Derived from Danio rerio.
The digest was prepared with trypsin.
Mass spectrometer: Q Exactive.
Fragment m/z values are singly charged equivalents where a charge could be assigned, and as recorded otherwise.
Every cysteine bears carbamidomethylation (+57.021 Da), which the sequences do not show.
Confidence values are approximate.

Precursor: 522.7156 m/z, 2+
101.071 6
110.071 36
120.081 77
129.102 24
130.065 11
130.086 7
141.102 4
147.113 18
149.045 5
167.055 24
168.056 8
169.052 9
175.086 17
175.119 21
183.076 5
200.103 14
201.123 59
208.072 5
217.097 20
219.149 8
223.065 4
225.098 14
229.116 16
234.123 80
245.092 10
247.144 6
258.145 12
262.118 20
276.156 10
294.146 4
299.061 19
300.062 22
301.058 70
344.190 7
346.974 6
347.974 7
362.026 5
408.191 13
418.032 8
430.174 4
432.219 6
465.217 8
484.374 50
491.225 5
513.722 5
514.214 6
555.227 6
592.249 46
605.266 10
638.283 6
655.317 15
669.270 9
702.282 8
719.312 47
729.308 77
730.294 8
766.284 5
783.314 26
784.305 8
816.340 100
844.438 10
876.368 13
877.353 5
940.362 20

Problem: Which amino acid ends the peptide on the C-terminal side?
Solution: The residue is lysine (K).

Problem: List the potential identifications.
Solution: NFNNM(+15.99)GGM(+15.99)K [99%]

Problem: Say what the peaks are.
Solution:
m/z 120.08: immonium F
m/z 129.10: y1-H2O
m/z 130.09: y1-NH3
m/z 147.11: y1
m/z 234.12: a2
m/z 245.09: b2-NH3
m/z 262.12: b2
m/z 294.15: y2
m/z 344.19: y4-CH4SO
m/z 408.19: y4
m/z 491.23: y5-CH4SO
m/z 555.23: y5
m/z 669.27: y6
m/z 719.31: y7-CH4SO
m/z 766.28: y7-NH3
m/z 783.31: y7

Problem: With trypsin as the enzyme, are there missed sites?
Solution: Count: 0.

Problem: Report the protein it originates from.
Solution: Crystallin, gamma M2d13 (crygm2d13, Q6DH12), residues 153 to 161.

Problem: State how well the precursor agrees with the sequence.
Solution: The calculated m/z equals 522.7155; accordingly, the error equals +0.2 ppm.